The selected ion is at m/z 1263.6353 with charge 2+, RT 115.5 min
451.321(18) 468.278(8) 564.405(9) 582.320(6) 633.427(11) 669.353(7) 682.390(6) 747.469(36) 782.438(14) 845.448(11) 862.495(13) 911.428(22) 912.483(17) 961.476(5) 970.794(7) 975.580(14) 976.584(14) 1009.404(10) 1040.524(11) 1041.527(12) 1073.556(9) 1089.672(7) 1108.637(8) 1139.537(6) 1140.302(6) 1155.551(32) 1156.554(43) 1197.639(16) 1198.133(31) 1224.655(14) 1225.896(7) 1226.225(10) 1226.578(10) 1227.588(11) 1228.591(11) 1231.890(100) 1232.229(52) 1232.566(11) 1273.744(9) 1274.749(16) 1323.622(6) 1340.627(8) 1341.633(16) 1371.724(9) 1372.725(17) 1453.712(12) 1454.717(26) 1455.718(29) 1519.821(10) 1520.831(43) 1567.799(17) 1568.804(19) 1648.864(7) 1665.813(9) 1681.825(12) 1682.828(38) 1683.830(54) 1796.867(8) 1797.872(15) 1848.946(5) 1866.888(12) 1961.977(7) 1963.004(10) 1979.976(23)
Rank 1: [TMTpro]-YNSIEEDANILDNS[Phospho]LK[TMTpro]
ID confidence: 0.99
Theoretical neutral mass: 2525.2548 Da
Matched intensity: 32%
Backbone bonds with an ion: 12 of 15
Protein match: Tripartite motif protein, putative (PF3D7_1307900, Q8IEN6)
Protein positions: 210-225
Stretches of unproven order: L11-D12, N13-S14
Peak labels: 1156.554 b7 iso1; 747.469 y4-H3PO4; 1155.551 b7; 451.321 y1; 976.584 y6-H3PO4 iso1; 782.438 b4; 975.580 y6-H3PO4; 862.495 y5-H3PO4; 1041.527 b6 iso1; 1681.825 b12; 1453.712 b10; 845.448 y4; 1228.591 b8 iso2; 633.427 y3-H3PO4; 1040.524 b6; 1227.588 b8 iso1; 1226.578 b8; 564.405 y2; 1073.556 y6; 1273.744 y9-H3PO4; 1371.724 y9; 468.278 b1; 1340.627 b9; 669.353 b3; 582.320 b2

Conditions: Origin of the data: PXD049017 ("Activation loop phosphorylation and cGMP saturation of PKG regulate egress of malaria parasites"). In terms of species, the sample is from Plasmodium falciparum 3D7. Experimental condition: strain: 3D7; material: schizonts; treatment: compound 2 for 2 h then washout for 15 min; extract: phosphopeptides (SMOAC TiO2 and Fe-NTA), high pH reversed-phase fraction; tmt mix: PKG-GFP control, pkg T695A and pkg T695E lines (rapamycin treated), 3 biological x 2 technical replicates; fraction: 4. Protein digestion was performed with trypsin. The fragmentation method was CID, and the measurements were made on Orbitrap Eclipse.